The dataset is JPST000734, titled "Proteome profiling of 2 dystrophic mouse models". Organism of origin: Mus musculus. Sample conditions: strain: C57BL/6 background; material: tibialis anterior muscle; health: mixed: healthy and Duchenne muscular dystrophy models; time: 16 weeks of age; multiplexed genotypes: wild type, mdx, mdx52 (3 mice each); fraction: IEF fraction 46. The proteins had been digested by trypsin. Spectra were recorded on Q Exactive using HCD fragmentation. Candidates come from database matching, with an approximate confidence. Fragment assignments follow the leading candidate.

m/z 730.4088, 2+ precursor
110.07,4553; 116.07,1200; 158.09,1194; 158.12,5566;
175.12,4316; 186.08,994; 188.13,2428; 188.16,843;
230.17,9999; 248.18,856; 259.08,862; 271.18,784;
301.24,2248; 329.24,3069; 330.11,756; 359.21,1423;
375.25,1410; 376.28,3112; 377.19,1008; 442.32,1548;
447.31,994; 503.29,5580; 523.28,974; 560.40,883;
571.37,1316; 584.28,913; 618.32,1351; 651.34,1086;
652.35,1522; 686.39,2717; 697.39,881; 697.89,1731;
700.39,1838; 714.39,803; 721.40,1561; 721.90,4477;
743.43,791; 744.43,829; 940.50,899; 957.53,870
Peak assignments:
- 175.12: y1+ +R
- 503.29: y4+ +SQL
- 618.32: y5+ +D
- 329.24: b1+ +[TMT6plex]-V
- 442.32: b2+ +I
- 571.37: b3+ +E
- 686.39: b4+ +D
- 158.09: y1-NH3+
- 271.18: y2-NH3+
- 940.50: b6-NH3+
- 301.24: a1+
- 721.40: precursor-H2O++
- 721.90: precursor-NH3++
- 230.17: cleaved tag
First choice: [TMT6plex]-VIEDRDSQLR (secure, 99%)
Chemical formula: C58[13C]4H107N18[15N]O21
Explained intensity: 51%
Cleavages seen: 7 of 9
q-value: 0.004
Protein: Nuclear pore complex protein Nup93 (Nup93, Q8BJ71)
Location: 777-786
Observed mass: 1458.803 Da
Order taken from the database: S7-L9